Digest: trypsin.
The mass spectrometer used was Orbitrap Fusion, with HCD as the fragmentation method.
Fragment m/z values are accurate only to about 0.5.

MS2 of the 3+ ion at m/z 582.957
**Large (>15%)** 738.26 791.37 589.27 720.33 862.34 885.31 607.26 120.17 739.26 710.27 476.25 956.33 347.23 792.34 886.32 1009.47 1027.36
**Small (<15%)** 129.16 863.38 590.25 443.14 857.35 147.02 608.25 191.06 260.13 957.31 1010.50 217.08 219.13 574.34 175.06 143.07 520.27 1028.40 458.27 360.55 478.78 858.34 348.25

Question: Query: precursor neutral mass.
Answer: The calculation (m/z − 1.00728) × 3 returns 1745.849 Da.

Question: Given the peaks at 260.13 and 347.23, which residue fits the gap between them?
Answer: The separation is 87.10, consistent with serine (S) at residue mass 87.03.

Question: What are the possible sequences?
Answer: RESFSMFAAMLESLK - 99%

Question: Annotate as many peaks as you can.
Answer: 120.17 -> imm F | 129.16 -> a(1) or y(1)-H2O | 147.02 -> y(1) | 260.13 -> y(2) | 347.23 -> y(3) | 443.14 -> b(7)++ | 458.27 -> y(4)-H2O | 476.25 -> y(4) | 478.78 -> b(8)++ | 520.27 -> b(4) | 589.27 -> y(5) | 590.25 -> y(5) M+1 | 607.26 -> b(5) | 608.25 -> b(5) M+1 | 710.27 -> a(6) | 720.33 -> y(6) | 738.26 -> b(6) | 739.26 -> b(6) M+1 | 791.37 -> y(7) | 792.34 -> y(7) M+1 | 857.35 -> a(7) | 862.34 -> y(8) | 863.38 -> y(8) M+1 | 885.31 -> b(7) | 886.32 -> b(7) M+1 | 956.33 -> b(8) | 957.31 -> b(8) M+1 | 1009.47 -> y(9) | 1010.50 -> y(9) M+1 | 1027.36 -> b(9) | 1028.40 -> b(9) M+1

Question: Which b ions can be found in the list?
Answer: b4, b5, b6, b7, b8 and b9.

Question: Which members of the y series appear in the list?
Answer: y1, y2, y3, y4, y5, y6, y7, y8 and y9.